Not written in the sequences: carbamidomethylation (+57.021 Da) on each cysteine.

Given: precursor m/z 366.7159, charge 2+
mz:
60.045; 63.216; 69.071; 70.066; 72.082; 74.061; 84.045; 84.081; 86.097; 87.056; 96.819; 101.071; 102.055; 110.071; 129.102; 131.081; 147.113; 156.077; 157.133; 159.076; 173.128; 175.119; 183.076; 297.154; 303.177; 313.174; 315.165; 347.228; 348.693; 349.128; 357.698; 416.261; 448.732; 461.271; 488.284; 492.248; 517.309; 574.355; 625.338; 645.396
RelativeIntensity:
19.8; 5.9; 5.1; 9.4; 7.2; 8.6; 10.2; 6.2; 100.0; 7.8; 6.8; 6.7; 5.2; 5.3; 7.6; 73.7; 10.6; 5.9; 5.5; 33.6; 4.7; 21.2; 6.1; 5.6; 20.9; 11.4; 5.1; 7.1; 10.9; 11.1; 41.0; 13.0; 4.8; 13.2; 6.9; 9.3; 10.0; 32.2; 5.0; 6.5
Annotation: 147.113 y1, 347.228 y3, 461.271 y4, 574.355 y5, 645.396 y6, 159.076 b2, 129.102 y1-H2O, 60.045 a1, 131.081 a2, 297.154 int. LNS-H2O, 315.165 int. LNS, 84.081 imm K-NH3, 86.097 imm L/I, 87.056 imm N
Best candidate: SALNSLK (0.98)
Elemental formula: C31H57N9O11; Theoretical neutral mass: 731.4178 Da; Neutral mass: 731.417 Da; Peptide ends: one end was not made by the enzyme

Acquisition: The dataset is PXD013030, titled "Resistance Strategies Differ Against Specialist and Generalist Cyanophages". Recorded for this sample: organism: Synechococcus; treatment: uninfected. The proteins were cleaved with trypsin. Precursors were fragmented using HCD; instrument: Q Exactive.